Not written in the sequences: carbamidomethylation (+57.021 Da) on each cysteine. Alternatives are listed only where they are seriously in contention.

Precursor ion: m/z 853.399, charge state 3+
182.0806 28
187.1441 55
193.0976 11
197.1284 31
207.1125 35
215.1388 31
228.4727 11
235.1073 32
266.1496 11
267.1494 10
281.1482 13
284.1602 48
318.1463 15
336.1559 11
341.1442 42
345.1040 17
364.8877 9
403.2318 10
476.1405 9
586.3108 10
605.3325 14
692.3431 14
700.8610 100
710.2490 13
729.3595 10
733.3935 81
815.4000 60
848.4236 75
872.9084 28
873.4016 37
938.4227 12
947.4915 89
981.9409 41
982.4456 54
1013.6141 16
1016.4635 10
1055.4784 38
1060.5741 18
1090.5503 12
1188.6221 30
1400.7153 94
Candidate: ITSFFSMDGGDPDQIVDQGTGSKR (confident, 99%)
Modifications: none; Calculated mass: 2557.1755 Da; Matched intensity: 85%; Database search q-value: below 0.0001; Stretches of unproven order: I1-T2, S3-F4, G9-D11, P12-D13, G19-R24
Explained peaks:
- 187.14: a2
- 197.13: b2-18
- 207.11: internal SF-28
- 215.14: b2
- 235.11: internal SF
- 266.15: y5-17^2+
- 284.16: b3-18
- 318.15: internal TSF-18
- 336.16: internal TSF
- 341.14: internal PDQ
- 345.10: internal DGGD
- 586.31: y11-17^2+
- 605.33: y6
- 692.34: y13-17^2+
- 700.86: y13^2+
- 733.39: y7
- 815.40: y16^2+
- 848.42: y8
- 872.91: y17^2+
- 938.42: y18^2+
- 947.49: y9
- 981.94: y19^2+
- 982.45: y19^2+ isotope
- 1055.48: y20^2+
- 1060.57: y10
- 1188.62: y11
- 1400.72: y13

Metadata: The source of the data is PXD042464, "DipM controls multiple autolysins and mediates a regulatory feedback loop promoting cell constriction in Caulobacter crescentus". Species: Caulobacter vibrioides. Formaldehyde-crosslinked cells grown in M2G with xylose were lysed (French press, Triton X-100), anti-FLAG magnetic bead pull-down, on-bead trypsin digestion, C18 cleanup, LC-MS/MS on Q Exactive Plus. Sample details: strain: NA1000 derivative; material: cells; extract: anti-FLAG co-immunoprecipitation after formaldehyde crosslinking. Peptides were generated by digestion with trypsin. Instrument and fragmentation method: Q Exactive Plus, HCD.